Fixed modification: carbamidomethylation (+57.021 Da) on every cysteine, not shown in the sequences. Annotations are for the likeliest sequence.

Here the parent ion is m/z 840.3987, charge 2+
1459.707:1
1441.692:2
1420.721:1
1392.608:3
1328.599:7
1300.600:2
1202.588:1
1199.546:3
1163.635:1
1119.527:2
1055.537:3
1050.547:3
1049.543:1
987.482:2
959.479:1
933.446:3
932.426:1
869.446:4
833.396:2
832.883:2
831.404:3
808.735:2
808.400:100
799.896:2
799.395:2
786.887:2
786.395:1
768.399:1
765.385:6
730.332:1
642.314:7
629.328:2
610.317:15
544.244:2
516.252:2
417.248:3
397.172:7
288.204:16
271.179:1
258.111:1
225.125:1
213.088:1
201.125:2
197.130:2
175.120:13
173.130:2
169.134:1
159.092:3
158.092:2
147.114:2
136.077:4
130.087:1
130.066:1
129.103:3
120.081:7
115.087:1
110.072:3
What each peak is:
175.12,y1 +R
288.20,y2 +L
417.25,y3 +E
642.31,y9 2+
225.13,b2 +(pyro)-QL
397.17,b4 +GD
544.24,b5 +F
730.33,b6 +W
987.48,b8 +TR
1392.61,b11 +M(ox)EE
158.09,y1-NH3
271.18,y2-NH3
629.33,y5-CH4SO
933.45,y7-NH3
1119.53,y8-NH3
610.32,y9-CH4SO 2+
1328.60,b11-CH4SO
1441.69,b12-CH4SO
197.13,a2
516.25,a5
959.48,a8
808.40,precursor-CH4SO 2+
831.40,precursor-H2O 2+
120.08,immonium F
159.09,immonium W
Matches: {"(pyro)-QLGDFWTRM(ox)EELR": "confident, 99%"}
Backbone bonds with an ion: 8 of 12
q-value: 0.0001
Protein match: Laminin subunit beta-3 (LAMB3, Q13751)
Position in protein: 1035-1047
Neutral mass: 1678.783 Da
Order taken from the database: Q1-L2, G3-D4, T7-R8, M9-E10

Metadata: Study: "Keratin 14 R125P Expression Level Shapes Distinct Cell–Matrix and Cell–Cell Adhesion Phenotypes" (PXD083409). The sample was taken from Homo sapiens. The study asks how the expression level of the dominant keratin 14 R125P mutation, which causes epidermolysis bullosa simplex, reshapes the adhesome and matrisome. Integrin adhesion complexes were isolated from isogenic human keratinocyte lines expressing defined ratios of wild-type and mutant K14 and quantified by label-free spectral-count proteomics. The sample was digested using trypsin. Measured on Q Exactive HF.